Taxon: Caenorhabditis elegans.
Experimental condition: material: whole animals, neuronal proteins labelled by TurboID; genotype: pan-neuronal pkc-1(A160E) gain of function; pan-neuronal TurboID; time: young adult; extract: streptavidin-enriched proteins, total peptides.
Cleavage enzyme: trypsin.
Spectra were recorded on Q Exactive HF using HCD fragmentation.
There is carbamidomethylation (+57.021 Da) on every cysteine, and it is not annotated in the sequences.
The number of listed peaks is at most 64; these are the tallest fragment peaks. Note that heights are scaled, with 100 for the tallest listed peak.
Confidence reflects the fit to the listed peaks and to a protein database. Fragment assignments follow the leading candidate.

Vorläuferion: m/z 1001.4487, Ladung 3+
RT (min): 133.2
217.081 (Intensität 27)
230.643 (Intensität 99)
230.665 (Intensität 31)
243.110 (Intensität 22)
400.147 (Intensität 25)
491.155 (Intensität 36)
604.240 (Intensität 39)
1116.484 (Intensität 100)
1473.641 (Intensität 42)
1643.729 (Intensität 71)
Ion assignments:
1116.484 y9
1643.729 y14
1473.641 y12
604.240 b5
491.155 b4
217.081 b2
243.110 internal NQ
Call: TDCNLWVVENQGIDEIDGDFEDYKK
Assignment confidence: 0.90
Modifications: only the fixed ones | Precursor mass error: -1.5 ppm | Bond coverage: 6 of 24 | Precursor neutral mass: 3001.324 Da | Order taken from the database: T1-D2, C3-N4, W6-Q11, G12-I13, D14-I16, D17-K25